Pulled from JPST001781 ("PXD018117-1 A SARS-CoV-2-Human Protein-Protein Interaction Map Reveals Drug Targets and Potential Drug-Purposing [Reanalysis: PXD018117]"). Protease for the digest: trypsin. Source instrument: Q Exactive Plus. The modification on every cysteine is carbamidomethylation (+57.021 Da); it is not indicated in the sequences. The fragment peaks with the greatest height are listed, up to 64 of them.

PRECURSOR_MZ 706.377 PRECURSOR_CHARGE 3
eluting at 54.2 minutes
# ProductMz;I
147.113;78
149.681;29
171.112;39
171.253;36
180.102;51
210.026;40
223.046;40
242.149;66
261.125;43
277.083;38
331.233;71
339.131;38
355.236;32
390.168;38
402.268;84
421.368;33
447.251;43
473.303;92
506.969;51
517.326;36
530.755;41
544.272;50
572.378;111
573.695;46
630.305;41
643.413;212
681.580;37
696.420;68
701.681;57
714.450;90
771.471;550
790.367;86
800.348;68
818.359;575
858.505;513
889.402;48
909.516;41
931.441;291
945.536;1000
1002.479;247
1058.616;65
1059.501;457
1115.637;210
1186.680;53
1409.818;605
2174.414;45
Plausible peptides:
1. LM[Oxidation]EEEGILAGISSGAAVAAALK [almost certain, 99%]
Modified residues: oxidation on M2
Bonds covered: 16 of 21
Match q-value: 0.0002
Neutral mass: 2116.109 Da
Residues whose order the peaks leave open: L1-M2, E4-I7, A20-L21
Assigned peaks: 147.113 -> y(1), 331.233 -> y(3), 402.268 -> y(4), 473.303 -> y(5), 572.378 -> y(6), 643.413 -> y(7), 714.450 -> y(8), 771.471 -> y(9), 858.505 -> y(10), 945.536 -> y(11), 1058.616 -> y(12), 1115.637 -> y(13), 1186.680 -> y(14), 261.125 -> b(2), 390.168 -> b(3), 818.359 -> b(7), 931.441 -> b(8), 1002.479 -> b(9), 1059.501 -> b(10), 800.348 -> b(7)-18, 790.367 -> a(7), 171.112 -> int GI, 242.149 -> int LAG, 277.083 -> int M[Oxidation]E, 355.236 -> int GILA